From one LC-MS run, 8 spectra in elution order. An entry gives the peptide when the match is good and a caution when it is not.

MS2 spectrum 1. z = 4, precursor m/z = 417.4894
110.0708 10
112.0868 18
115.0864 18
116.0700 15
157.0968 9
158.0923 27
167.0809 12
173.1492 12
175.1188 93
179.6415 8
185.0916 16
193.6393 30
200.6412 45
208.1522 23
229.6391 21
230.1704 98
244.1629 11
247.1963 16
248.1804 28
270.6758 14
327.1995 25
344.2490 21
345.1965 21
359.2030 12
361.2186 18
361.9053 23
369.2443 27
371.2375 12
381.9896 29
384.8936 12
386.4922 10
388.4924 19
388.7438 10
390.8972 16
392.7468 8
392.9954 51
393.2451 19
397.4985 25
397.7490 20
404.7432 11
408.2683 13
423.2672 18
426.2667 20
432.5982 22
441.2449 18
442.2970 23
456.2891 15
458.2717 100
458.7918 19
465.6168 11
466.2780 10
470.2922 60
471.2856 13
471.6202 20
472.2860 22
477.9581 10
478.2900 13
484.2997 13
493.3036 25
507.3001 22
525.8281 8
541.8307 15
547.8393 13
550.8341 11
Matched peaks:
- 175.12: y1+
- 361.22: y3+
- 458.27: y4+
- 229.64: y4++
- 408.27: y5++
- 458.79: y6++
- 193.64: b1++
- 244.16: b2++
- 158.09: y1-NH3+
- 441.24: y4-NH3+
- 493.30: y7-H3PO4++
- 541.83: y8-H3PO4++
- 470.29: b2-NH3+
- 327.20: b4-H3PO4++
- 393.00: parent-H3PO4++++
- 112.09: imm(R-NH3)
- 230.17: whole tag
- 393.25: parent-H3PO4++++ 13C
Assignment: (tmt)-RTPS(ph)TK(tmt)PSVR
Confidence in the match: strong, 85%
Also possible: (tmt)-RTPST(ph)K(tmt)PSVR, very weak, 10%
The peaks do not settle the modification site.
Bond coverage: 7 of 9
Taxon: Homo sapiens

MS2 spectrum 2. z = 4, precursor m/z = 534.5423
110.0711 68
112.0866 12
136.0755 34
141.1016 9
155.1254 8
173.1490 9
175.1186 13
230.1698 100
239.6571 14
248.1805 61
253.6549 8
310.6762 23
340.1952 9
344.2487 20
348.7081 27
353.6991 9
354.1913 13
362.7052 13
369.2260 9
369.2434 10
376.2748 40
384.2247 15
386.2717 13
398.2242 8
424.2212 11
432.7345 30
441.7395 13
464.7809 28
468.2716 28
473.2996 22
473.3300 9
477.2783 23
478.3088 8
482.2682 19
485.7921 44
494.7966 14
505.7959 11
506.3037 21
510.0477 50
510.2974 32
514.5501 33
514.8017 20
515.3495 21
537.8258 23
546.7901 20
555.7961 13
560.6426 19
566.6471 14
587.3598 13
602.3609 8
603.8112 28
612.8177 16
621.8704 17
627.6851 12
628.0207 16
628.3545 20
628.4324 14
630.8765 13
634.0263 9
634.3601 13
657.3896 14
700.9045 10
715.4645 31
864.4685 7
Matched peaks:
- 376.27: y1+
- 473.30: y6++
- 537.83: y7++
- 587.36: y8++
- 386.27: b1+
- 362.71: b4++
- 398.22: b5++
- 515.35: y2-NH3+
- 628.43: y3-NH3+
- 715.46: y4-NH3+
- 621.87: y9-H3PO4++
- 657.39: y10-H3PO4++
- 700.90: y11-H3PO4++
- 506.30: b2-NH3+
- 253.65: b2-NH3++
- 310.68: b3-NH3++
- 353.70: b4-H2O++
- 354.19: b4-NH3++
- 864.47: b6-H3PO4+
- 432.73: b6-H3PO4++
- 482.27: b7-H3PO4++
- 546.79: b8-H3PO4++
- 603.81: b9-H3PO4++
- 510.05: parent-H3PO4++++
- 110.07: imm(H)
- 112.09: imm(R-NH3)
- 230.17: whole tag
- 510.30: parent-H3PO4++++ 13C
Assignment: (tmt)-RHNSAS(ph)VENVSLRK(tmt)
Confidence in the match: strong, 95%
Also possible: none
Bond coverage: 7 of 13
Taxon: Homo sapiens

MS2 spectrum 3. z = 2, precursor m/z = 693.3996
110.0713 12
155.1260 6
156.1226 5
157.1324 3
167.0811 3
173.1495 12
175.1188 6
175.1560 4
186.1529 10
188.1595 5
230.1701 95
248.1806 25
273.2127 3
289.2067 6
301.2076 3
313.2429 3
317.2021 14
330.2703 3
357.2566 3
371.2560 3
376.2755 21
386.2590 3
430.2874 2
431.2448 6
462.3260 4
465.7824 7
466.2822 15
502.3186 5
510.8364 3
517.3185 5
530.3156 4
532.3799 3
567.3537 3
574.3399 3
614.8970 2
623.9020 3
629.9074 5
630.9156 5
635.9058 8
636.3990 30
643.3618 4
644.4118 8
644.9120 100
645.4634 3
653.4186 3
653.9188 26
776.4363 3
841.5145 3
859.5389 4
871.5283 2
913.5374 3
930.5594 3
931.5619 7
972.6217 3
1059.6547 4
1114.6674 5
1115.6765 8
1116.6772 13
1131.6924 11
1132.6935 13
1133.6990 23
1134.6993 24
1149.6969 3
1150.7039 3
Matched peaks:
- 376.28: y1+
- 532.38: y2+
- 645.46: y3+
- 317.20: b1+
- 430.29: b2+
- 517.32: b3+
- 574.34: b4+
- 386.26: y5-H3PO4++
- 643.36: b5-H3PO4+
- 289.21: a1+
- 644.41: parent-H3PO4++
- 230.17: whole tag
Assignment: (tmt)-SLSGS(ph)LRK(tmt)
Confidence in the match: strong, 90%
Also possible: none
Bond coverage: 7 of 7
Taxon: Homo sapiens

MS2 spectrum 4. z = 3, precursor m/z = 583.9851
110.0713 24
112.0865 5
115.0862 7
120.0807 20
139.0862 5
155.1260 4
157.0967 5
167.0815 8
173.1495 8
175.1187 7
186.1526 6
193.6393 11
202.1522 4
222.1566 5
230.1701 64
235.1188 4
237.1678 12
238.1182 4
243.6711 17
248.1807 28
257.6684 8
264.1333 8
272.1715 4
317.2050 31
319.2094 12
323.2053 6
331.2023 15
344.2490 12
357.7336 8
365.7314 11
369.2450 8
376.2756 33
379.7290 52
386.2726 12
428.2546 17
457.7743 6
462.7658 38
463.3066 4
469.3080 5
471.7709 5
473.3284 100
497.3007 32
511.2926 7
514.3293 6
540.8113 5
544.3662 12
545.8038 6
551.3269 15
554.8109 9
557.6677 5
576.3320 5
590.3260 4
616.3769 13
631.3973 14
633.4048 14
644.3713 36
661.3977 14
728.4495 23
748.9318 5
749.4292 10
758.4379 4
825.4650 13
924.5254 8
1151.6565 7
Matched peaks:
- 376.28: y1+
- 473.33: y2+
- 237.17: y2++
- 544.37: y3+
- 631.40: y4+
- 728.45: y5+
- 386.27: b1+
- 193.64: b1++
- 514.33: b2+
- 257.67: b2++
- 661.40: b3+
- 331.20: b3++
- 379.73: b4++
- 428.25: b5++
- 497.30: b2-NH3+
- 644.37: b3-NH3+
- 924.53: b6-H3PO4+
- 462.77: b6-H3PO4++
- 511.29: b7-H3PO4++
- 554.81: b8-H3PO4++
- 590.33: b9-H3PO4++
- 633.40: a3+
- 551.33: parent-H3PO4+++
- 112.09: imm(R-NH3)
- 120.08: imm(F)
- 230.17: whole tag
Assignment: (tmt)-RQFPPS(ph)PSAPK(tmt)
Confidence in the match: very strong, 99%
Also possible: none
Bond coverage: 10 of 10
Taxon: Homo sapiens

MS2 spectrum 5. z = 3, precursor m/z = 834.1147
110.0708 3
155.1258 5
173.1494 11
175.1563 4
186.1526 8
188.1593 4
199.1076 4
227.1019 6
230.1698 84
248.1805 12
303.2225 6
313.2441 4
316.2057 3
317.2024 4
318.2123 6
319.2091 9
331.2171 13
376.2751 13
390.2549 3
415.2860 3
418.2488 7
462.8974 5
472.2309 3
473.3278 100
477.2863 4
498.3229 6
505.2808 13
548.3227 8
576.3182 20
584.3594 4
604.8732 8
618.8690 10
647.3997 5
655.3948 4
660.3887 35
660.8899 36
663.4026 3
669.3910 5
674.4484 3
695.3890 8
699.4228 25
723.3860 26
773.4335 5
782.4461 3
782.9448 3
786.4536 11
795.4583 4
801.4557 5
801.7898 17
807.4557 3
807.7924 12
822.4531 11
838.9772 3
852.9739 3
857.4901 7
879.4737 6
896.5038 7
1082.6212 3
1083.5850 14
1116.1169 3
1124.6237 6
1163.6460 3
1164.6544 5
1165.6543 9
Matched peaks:
- 376.28: y1+
- 473.33: y2+
- 699.42: y4+
- 786.45: y5+
- 857.49: y6+
- 1083.59: y8+
- 331.22: b1+
- 418.25: b2+
- 505.28: b3+
- 576.32: b4+
- 723.39: b5+
- 822.45: b6+
- 879.47: b7+
- 618.87: b8++
- 584.36: y3-H2O+
- 660.39: b9-H3PO4++
- 773.43: b11-H3PO4++
- 303.22: a1+
- 390.25: a2+
- 477.29: a3+
- 548.32: a4+
- 695.39: a5+
- 801.46: parent-H3PO4+++
- 199.11: internal-PE-CO
- 227.10: internal-PE
- 415.29: internal-GK(tmt)
- 230.17: whole tag
- 660.89: b9-H3PO4++ 13C
Assignment: (tmt)-TSSAFVGK(tmt)T(ph)PEASPEPK(tmt)
Confidence in the match: very strong, 99%
Also possible: none
Bond coverage: 14 of 16
Taxon: Homo sapiens

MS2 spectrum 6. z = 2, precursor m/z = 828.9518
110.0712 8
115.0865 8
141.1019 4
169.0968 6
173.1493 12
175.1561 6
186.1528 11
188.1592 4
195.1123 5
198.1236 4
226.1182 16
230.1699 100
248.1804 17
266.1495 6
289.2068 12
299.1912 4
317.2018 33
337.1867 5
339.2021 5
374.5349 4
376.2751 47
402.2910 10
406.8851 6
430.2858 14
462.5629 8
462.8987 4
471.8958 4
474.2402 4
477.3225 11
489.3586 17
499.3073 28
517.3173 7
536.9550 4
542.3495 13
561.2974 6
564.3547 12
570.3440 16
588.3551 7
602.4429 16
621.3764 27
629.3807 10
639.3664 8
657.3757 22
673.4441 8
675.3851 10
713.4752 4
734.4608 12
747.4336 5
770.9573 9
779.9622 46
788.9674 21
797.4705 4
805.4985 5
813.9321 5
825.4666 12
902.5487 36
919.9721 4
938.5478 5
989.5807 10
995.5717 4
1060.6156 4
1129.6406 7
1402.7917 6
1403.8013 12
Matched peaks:
- 376.28: y1+
- 477.32: y2+
- 564.35: y3+
- 621.38: y4+
- 734.46: y5+
- 805.50: y6+
- 902.55: y7+
- 317.20: b1+
- 430.29: b2+
- 517.32: b3+
- 588.36: b4+
- 1129.64: y10-H3PO4+
- 499.31: b3-H2O+
- 570.34: b4-H2O+
- 657.38: b5-H3PO4+
- 825.47: b7-H3PO4+
- 938.55: b8-H3PO4+
- 995.57: b9-H3PO4+
- 289.21: a1+
- 402.29: a2+
- 779.96: parent-H3PO4++
- 141.10: internal-PA-CO
- 169.10: internal-PA
- 339.20: internal-PALG
- 230.17: whole tag
Assignment: (tmt)-SLSAS(ph)PALGSTK(tmt)
Confidence in the match: moderate, 70%
Also possible: (tmt)-SLS(ph)ASPALGSTK(tmt), very weak, 25%
The peaks do not settle the modification site.
Taxon: Homo sapiens

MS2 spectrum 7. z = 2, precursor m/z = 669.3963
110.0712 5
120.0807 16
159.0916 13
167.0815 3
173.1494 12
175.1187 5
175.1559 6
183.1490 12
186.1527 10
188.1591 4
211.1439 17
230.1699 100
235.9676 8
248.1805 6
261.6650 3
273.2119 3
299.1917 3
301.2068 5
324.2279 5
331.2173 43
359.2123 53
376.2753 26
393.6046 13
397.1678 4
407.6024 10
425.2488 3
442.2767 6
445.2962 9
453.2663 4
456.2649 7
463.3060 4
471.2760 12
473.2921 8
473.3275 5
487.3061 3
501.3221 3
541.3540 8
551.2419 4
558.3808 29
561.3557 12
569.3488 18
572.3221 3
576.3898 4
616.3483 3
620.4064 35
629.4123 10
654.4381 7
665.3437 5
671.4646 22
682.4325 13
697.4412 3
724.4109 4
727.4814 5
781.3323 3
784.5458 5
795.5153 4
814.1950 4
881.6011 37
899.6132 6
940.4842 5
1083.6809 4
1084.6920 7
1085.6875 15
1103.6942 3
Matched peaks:
- 376.28: y1+
- 359.21: b1+
- 456.26: b2+
- 569.35: b3+
- 682.43: b4+
- 795.52: b5+
- 445.30: y2-H3PO4+
- 558.38: y3-H3PO4+
- 671.46: y4-H3PO4+
- 784.55: y5-H3PO4+
- 881.60: y6-H3PO4+
- 331.22: a1+
- 541.35: a3+
- 654.44: a4+
- 620.41: parent-H3PO4++
- 183.15: internal-PL-CO
- 211.14: internal-PL
- 324.23: internal-PLI
- 230.17: whole tag
Assignment: (tmt)-EPLIIS(ph)K(tmt)
Confidence in the match: strong, 90%
Also possible: (tmt)-EPLILS(ph)K(tmt), very weak, 5%
I/L variants: identical fragment masses.
Bond coverage: 6 of 6

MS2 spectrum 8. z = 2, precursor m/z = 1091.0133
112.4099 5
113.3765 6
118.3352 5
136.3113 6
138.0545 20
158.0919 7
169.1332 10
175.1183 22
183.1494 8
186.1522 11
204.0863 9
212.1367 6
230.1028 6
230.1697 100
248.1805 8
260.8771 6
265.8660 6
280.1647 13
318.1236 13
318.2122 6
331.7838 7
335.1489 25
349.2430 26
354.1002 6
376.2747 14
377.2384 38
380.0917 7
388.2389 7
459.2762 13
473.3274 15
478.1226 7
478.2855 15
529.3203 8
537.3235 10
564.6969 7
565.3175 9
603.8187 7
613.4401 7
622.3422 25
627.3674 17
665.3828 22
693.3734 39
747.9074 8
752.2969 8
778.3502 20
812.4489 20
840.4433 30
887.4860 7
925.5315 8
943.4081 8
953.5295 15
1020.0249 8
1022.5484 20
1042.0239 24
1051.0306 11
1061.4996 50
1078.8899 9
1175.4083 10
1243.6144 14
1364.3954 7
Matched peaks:
- 175.12: y1+
- 335.15: y2+
- 778.35: y6+
- 1061.50: y9+
- 377.24: b1+
- 478.29: b2+
- 565.32: b3+
- 622.34: b4+
- 693.37: b5+
- 840.44: b6+
- 953.53: b7+
- 158.09: y1-NH3+
- 318.12: y2-NH3+
- 1243.61: y11-H3PO4+
- 1022.55: b8-H3PO4+
- 349.24: a1+
- 537.32: a3+
- 665.38: a5+
- 812.45: a6+
- 925.53: a7+
- 1042.02: parent-H3PO4++
- 230.17: whole tag
Assignment: (tmt)-FTSGAFLS(ph)PSVSVQEC(cam)R
Confidence in the match: very strong, 99%
Also possible: none
Bond coverage: 11 of 16
Taxon: Homo sapiens

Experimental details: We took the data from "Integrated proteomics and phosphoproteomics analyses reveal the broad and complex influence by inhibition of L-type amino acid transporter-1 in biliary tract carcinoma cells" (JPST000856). Sample origin: Homo sapiens. Conditions of this sample: strain: HuCCT1; material: biliary tract cancer cells; extract: IMAC phosphopeptide enrichment. Proteins were cut into peptides with trypsin. MS used: Q Exactive.